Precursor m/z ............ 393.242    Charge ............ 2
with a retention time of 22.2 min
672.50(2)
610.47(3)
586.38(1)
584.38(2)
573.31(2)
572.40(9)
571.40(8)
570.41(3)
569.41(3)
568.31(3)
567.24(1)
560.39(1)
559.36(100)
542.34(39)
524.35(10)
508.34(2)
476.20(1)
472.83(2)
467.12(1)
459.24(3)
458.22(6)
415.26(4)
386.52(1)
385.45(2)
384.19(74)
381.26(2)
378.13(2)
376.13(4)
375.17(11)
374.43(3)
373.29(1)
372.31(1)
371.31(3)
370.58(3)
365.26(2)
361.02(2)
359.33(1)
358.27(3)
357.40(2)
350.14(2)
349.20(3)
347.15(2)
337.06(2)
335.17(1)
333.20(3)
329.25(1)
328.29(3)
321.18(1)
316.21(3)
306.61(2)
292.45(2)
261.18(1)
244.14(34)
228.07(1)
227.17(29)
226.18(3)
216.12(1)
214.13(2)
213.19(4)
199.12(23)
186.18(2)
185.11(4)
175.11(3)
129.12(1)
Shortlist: {"IITVDPK": 0.95}
Modifications: none | Molecular formula: C36H64N8O11 | Intensity explained: 71% | Bond coverage: 4 of 6 | Precursor neutral mass: 784.469 Da
Explained peaks:
559.36 y5
384.19 p-H2O++
542.34 b5
244.14 y2
227.17 b2
199.12 a2
524.35 b5-H2O
458.22 y4
226.18 y2-H2O
328.29 b3
672.50 y6
560.39 y5 isotope

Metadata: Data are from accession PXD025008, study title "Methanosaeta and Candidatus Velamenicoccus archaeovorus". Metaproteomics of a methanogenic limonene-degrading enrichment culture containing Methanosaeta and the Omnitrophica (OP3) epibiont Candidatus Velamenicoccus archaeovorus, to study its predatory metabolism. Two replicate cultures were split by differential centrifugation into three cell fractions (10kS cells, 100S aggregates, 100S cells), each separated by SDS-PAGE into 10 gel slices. The sample: run type: fraction series; organism: Methanosaeta and Candidatus Velamenicoccus archaeovorus (enrichment culture); material: cells; medium: methanogenic medium with limonene as carbon source; extract: 10 000 S pellet (10kS cells); fraction: gel slice 01. The protease used was trypsin. Instrument used: LTQ Orbitrap Velos. Fragmentation used: CID. The fragment scans are low resolution (about ±0.5 m/z).